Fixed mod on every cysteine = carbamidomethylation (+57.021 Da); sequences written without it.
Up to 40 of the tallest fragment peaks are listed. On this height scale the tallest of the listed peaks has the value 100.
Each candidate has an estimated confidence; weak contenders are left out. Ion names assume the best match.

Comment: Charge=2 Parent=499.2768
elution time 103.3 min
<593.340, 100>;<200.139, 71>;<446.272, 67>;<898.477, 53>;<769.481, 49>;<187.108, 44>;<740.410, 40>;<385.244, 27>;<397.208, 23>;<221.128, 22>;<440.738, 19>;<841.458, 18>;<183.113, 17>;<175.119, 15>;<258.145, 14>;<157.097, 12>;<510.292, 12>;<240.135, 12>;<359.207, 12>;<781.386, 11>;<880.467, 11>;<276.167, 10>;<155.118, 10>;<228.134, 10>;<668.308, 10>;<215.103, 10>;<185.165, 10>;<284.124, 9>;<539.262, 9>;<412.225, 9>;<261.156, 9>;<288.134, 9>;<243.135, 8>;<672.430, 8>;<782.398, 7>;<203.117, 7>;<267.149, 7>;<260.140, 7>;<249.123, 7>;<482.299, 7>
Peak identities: 593.340 [y5] | 446.272 [y4] | 898.477 [y8] | 740.410 [y6] | 221.128 [int TF-CO] | 440.738 [y8-H2O++] | 841.458 [y7] | 175.119 [y1] | 258.145 [b3] | 157.097 [b2] | 240.135 [b3-H2O] | 880.467 [y8-H2O] | 276.167 [y2] | 412.225 [y7-H2O++] | 249.123 [int TF]
Suggested sequence: VGTFFGITR, probability 0.99
Modified residues: none; Chemical formula: C47H72N12O12; Calculated monoisotopic mass: 996.5393 Da; Intensity explained: 50%; Cleavages seen: 7 of 8; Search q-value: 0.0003; Measured neutral mass: 996.539 Da; Order not shown by the fragments: G6-I7

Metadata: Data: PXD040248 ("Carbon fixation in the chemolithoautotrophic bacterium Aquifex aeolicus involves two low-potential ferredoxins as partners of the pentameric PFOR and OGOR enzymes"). The specimen is from Aquifex aeolicus. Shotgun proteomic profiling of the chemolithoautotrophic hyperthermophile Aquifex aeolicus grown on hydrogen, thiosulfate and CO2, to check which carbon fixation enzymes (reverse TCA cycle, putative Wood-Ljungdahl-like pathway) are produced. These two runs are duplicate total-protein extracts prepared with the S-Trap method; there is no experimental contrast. Recorded for this sample: strain: VF5; material: cells; medium: SME mineral medium with thiosulfate under H2/CO2; time: late exponential phase; extract: total protein extract (5% SDS), S-Trap digestion. The sample was digested using trypsin. The measurements used Q Exactive as the mass spectrometer and HCD for fragmentation.